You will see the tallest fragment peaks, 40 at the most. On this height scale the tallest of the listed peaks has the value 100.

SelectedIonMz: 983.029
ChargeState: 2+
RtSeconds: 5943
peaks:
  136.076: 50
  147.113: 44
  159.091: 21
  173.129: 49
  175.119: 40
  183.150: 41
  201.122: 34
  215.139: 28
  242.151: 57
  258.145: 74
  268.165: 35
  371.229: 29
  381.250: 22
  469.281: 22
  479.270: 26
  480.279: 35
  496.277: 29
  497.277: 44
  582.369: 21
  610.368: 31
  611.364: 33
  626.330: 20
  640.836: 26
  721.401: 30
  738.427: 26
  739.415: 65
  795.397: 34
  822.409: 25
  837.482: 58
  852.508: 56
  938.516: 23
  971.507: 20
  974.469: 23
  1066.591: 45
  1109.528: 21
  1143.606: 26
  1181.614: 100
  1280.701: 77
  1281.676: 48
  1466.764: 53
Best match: SGLIQWVDGATPLFGLYK 0.99
PTMs: none
Molecular formula: C94H141N21O25
Monoisotopic mass: 1964.0407 Da
Explained intensity: 47%
Bond coverage: 10 of 17
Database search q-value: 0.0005
From protein: Serine/threonine-protein kinase SMG1 (SMG1, Q96Q15)
Order taken from the database: S1-L3, G9-A10, P12-F14, G15-Y17
Assignments: 147.113 [y_1]; 480.279 [y_4]; 837.482 [y_7]; 938.516 [y_8]; 1066.591 [y_10]; 1181.614 [y_11]; 1280.701 [y_12]; 640.836 [y_12^2]; 1466.764 [y_13]; 258.145 [b_3]; 371.229 [b_4]; 496.277 [y_9-H2O^2]; 242.151 [internal-IQ]; 136.076 [imm(Y)]; 159.091 [imm(W)]

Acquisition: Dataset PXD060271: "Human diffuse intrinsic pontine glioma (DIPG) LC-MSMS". The sample originates from Homo sapiens. Digestion of the proteins employed trypsin. The instrument was Q Exactive HF, and the fragmentation method was HCD.